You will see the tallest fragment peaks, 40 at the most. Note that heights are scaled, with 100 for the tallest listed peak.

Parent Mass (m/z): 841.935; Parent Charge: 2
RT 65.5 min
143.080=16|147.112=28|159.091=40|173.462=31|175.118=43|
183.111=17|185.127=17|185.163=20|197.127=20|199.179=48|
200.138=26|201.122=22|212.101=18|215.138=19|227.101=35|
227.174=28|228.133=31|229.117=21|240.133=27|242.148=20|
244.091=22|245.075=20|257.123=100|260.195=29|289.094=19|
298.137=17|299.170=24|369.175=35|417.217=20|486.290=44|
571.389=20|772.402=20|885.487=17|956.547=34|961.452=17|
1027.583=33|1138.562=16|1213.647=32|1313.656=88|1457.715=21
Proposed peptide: AANLPEAMIQNIANGR
Confidence in the match: probable
Other possibilities: none close
Molecular formula: C70H119N23O23S
Bonds covered: 7 of 15
Order taken from the database: P5-M8, Q10-I12, A13-G15
Identified fragments:
- 143.080: b2
- 175.118: y1
- 257.123: b3
- 298.137: PEA internal
- 299.170: ANL internal
- 417.217: y4
- 772.402: y7
- 885.487: y8
- 1313.656: y12

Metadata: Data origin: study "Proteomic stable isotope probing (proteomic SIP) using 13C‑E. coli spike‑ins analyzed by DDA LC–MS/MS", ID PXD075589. Recorded for this sample: organism: mouse gut microbiome with Escherichia coli spike-in; material: feces peptides spiked with E. coli peptides; treatment: 13C-labeled E. coli peptide spike-in; dose: 50 atom% 13C. The protein sample was treated with trypsin for digestion. Fragmentation by HCD; spectra measured on Orbitrap Fusion.